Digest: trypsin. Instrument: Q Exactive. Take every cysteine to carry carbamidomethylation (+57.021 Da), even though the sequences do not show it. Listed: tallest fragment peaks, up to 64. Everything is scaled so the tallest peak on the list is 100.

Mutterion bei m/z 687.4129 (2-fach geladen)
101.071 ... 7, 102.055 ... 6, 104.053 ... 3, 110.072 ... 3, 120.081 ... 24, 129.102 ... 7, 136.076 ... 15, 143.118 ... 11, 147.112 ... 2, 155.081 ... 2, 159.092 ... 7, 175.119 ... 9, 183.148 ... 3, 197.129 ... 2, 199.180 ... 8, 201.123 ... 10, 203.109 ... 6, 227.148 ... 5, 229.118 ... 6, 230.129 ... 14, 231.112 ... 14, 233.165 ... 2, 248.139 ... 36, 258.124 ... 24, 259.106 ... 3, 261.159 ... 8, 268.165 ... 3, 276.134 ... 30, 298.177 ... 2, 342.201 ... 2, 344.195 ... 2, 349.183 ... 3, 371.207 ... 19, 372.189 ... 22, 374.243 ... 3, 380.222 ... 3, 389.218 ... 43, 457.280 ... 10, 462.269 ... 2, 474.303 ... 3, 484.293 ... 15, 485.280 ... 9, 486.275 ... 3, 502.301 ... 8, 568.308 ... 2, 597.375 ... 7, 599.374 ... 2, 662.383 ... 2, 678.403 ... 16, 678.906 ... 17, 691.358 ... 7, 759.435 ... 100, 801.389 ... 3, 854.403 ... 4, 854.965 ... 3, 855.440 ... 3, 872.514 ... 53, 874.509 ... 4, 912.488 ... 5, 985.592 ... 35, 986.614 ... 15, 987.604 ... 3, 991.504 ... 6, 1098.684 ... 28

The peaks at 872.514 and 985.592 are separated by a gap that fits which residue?
Observed difference: 113.078. Matching residue: leucine or isoleucine (L/I). Residue mass: 113.084.

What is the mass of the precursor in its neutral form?
1372.811 Da, i.e. (m/z − 1.00728) × 2.

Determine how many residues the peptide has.
12 residues in total.

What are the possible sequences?
QFLILPSLLSSR 99%

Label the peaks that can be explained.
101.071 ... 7 [a1+], 102.055 ... 6 [unknown], 104.053 ... 3 [unknown], 110.072 ... 3 [unknown], 120.081 ... 24 [F immonium], 129.102 ... 7 [unknown], 136.076 ... 15 [unknown], 143.118 ... 11 [unknown], 147.112 ... 2 [unknown], 155.081 ... 2 [unknown], 159.092 ... 7 [unknown], 175.119 ... 9 [y1+], 183.148 ... 3 [unknown], 197.129 ... 2 [unknown], 199.180 ... 8 [unknown], 201.123 ... 10 [int SL], 203.109 ... 6 [unknown], 227.148 ... 5 [unknown], 229.118 ... 6 [unknown], 230.129 ... 14 [unknown], 231.112 ... 14 [unknown], 233.165 ... 2 [int FL-CO], 248.139 ... 36 [a2+], 258.124 ... 24 [b2-H2O+], 259.106 ... 3 [b2-NH3+], 261.159 ... 8 [int FL], 268.165 ... 3 [unknown], 276.134 ... 30 [b2+], 298.177 ... 2 [int LPS], 342.201 ... 2 [unknown], 344.195 ... 2 [unknown], 349.183 ... 3 [y3+], 371.207 ... 19 [b3-H2O+], 372.189 ... 22 [b3-NH3+], 374.243 ... 3 [int FLI], 380.222 ... 3 [y7++], 389.218 ... 43 [b3+], 457.280 ... 10 [unknown], 462.269 ... 2 [y4+], 474.303 ... 3 [a4+], 484.293 ... 15 [b4-H2O+], 485.280 ... 9 [b4-NH3+], 486.275 ... 3 [unknown], 502.301 ... 8 [b4+], 568.308 ... 2 [unknown], 597.375 ... 7 [b5-H2O+], 599.374 ... 2 [unknown], 662.383 ... 2 [y6+], 678.403 ... 16 [prec-H2O++], 678.906 ... 17 [prec-NH3++], 691.358 ... 7 [unknown], 759.435 ... 100 [y7+], 801.389 ... 3 [unknown], 854.403 ... 4 [unknown], 854.965 ... 3 [unknown], 855.440 ... 3 [unknown], 872.514 ... 53 [y8+], 874.509 ... 4 [unknown], 912.488 ... 5 [unknown], 985.592 ... 35 [y9+], 986.614 ... 15 [unknown], 987.604 ... 3 [unknown], 991.504 ... 6 [unknown], 1098.684 ... 28 [y10+]

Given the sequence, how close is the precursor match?
The m/z should be 687.4112 in theory, so the error is +2.5 ppm.

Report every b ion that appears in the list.
b2, b3 and b4.